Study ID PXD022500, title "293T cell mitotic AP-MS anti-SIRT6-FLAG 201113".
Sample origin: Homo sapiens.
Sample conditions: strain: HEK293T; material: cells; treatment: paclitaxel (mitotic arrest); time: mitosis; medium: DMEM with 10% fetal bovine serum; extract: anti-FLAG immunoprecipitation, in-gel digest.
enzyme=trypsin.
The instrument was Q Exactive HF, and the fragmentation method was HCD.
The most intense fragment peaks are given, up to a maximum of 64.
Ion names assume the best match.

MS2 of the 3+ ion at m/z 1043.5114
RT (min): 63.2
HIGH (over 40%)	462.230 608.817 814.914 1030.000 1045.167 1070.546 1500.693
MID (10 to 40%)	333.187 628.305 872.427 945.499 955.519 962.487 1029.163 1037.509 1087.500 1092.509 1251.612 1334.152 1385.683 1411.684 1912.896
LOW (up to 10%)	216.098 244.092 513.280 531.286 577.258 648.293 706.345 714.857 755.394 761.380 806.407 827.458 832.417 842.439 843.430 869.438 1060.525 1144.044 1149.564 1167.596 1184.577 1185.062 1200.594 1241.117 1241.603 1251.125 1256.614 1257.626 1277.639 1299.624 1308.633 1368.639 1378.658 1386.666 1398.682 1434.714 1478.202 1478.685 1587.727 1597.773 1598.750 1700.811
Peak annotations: 333.187 y(3)+ | 462.230 y(4)+ | 577.258 y(5)+ | 648.293 y(6)+ | 761.380 y(7)+ | 832.417 y(8)+ | 945.499 y(9)+ | 1060.525 y(10)+ | 608.817 y(11)++ | 714.857 y(13)++ | 814.914 y(15)++ | 872.427 y(16)++ | 1030.000 y(18)++ | 1087.500 y(19)++ | 1144.044 y(20)++ | 1200.594 y(21)++ | 1251.125 y(22)++ | 1308.633 y(23)++ | 1386.666 y(24)++ | 244.092 b(2)+ | 513.280 b(4)+ | 628.305 b(5)+ | 842.439 b(7)+ | 955.519 b(8)+ | 1070.546 b(9)+ | 1256.614 b(10)+ | 1385.683 b(11)+ | 1500.693 b(12)+ | 1587.727 b(13)+ | 1700.811 b(14)+ | 1912.896 b(16)+ | 1092.509 b(18)++ | 1184.577 b(20)++ | 1241.117 b(21)++ | 1334.152 b(23)++ | 1398.682 b(24)++ | 1411.684 y(13)-NH3+ | 706.345 y(13)-NH3++ | 806.407 y(15)-NH3++ | 1299.624 y(23)-H2O++ | 1434.714 y(25)-NH3++ | 1368.639 b(11)-NH3+ | 216.098 a(2)+ | 1037.509 p-H2O+++ | 1257.626 b(10)+ isotope
Possible identities:
1. GE[Carbamidomethyl]LRDTILDWEDSLPDRDLALADEASR (confidence 0.45)
2. [Carbamidomethyl]-GELRDTILDWEDSLPDRDLALADEASR (confidence 0.15)
3. something unlisted (confidence 0.40)
Positional isomers that this scan does not fully resolve.
Observed mass: 3127.512 Da